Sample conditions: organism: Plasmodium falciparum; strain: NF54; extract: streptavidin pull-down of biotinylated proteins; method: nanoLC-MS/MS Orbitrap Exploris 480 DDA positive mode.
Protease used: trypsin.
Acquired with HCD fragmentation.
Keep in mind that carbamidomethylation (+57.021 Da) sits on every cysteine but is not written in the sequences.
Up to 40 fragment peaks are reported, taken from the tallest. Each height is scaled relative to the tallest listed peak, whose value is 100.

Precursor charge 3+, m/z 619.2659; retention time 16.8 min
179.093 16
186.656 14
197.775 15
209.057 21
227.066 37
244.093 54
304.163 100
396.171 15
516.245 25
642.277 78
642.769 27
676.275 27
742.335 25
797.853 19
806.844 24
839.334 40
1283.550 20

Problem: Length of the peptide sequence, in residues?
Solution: It contains 15 residues.

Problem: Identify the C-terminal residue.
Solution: R (arginine).

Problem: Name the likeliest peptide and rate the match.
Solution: DQESISNDKYCPDER
Confidence: confident

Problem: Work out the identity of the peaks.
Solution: b2-NH3 (227.066), b2 (244.093), y2 (304.163), y4 (516.245), y10++ (642.277), y5 (676.275), y12++ (742.335), y13-H2O++ (797.853), y13++ (806.844), y6 (839.334), y10 (1283.550)

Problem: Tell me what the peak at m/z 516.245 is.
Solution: m/z 516.245 is assigned as y4, that is, the last 4 residues (PDER), charge 1+.

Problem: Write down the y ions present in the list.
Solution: y2, y4, y5, y6, y10, y12 and y13.

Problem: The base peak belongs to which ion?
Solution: Identity of m/z 304.163: y2 - the last 2 residues (ER), charge 1+.